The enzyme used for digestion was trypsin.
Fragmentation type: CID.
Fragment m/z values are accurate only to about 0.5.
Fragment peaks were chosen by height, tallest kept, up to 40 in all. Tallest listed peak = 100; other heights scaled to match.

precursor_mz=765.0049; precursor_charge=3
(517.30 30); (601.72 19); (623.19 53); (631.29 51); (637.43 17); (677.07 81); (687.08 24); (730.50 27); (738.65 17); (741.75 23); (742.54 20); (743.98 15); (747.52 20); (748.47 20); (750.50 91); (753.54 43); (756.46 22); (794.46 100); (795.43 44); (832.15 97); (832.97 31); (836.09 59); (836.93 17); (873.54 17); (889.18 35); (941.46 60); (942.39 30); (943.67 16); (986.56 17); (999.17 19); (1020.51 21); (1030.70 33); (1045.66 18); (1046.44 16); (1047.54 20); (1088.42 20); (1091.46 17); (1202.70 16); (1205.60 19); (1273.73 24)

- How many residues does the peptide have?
  Length: 19 residues.

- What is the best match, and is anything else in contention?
  FMQTDPNWANFFYNPDTGK (prob. 99%)

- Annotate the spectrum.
  794.46 = y7, 832.15 = b13^2+, 750.50 = b12^2+, 677.07 = b11^2+, 941.46 = y8, 836.09 = y14^2+, 623.19 = b5, 631.29 = y6, 795.43 = y7 M+1, 889.18 = b14^2+, 517.30 = y5, 942.39 = y8 M+1, 730.50 = y12^2+, 1273.73 = y11, 1020.51 = b8, 1088.42 = y9, 1205.60 = b10, 999.17 = y17-18^2+, 601.72 = y10^2+, 1045.66 = b17^2+, 637.43 = y11^2+, 1091.46 = b9, 1202.70 = y10

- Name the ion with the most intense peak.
  The peak at m/z 794.46 is assigned to y7, which represents the last 7 residues (YNPDTGK), charge 1+.

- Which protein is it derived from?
  Chaperone activity of bc1 complex-like, mitochondrial (CGI_10013295, K1Q3G8), residues 801 to 819; the same sequence is also encoded elsewhere (other genes: 3).